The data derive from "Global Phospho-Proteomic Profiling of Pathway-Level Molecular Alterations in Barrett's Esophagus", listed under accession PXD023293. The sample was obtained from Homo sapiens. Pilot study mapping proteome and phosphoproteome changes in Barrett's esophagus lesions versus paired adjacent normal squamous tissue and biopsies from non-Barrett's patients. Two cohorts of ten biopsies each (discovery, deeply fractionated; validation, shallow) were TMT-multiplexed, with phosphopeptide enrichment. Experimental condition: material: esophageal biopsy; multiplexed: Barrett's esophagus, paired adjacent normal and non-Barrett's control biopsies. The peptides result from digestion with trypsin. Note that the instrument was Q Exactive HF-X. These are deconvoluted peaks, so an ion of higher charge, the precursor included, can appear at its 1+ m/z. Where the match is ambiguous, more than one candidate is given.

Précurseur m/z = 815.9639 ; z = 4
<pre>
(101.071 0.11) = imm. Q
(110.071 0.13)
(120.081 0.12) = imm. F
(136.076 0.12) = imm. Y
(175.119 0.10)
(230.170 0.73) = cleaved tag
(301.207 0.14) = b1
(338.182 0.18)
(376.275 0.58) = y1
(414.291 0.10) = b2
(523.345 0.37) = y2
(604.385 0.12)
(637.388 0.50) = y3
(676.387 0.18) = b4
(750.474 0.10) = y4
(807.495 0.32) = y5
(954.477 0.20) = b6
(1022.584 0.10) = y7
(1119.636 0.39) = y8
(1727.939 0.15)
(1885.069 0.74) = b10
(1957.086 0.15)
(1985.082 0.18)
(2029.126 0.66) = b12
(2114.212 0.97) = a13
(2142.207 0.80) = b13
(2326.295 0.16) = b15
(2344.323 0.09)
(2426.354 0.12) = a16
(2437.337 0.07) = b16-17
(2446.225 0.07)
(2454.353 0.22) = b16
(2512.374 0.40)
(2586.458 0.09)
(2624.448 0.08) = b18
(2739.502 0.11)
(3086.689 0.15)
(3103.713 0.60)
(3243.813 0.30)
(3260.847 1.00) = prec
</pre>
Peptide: [+229.1629]-ALFDYDK[+229.1629]TK[+229.1629]DSGLPSQGLNFK[+229.1629]
Certainty: 99%
Modified residues: a TMT 6/10/11-plex tag on the N-terminus, a TMT 6/10/11-plex tag on K7, a TMT 6/10/11-plex tag on K9 and a TMT 6/10/11-plex tag on K21
Formula: C138[13C]16H242N30[15N]4O42
Intensity explained: 76%
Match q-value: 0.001
Source protein: Disks large homolog 1 (DLG1, Q12959)
Residues: 588-608
Species: Homo sapiens
Measured neutral mass: 3259.826 Da
Stretches of unproven order: F3-D4, Y5-D6, K7-D10, S11-G12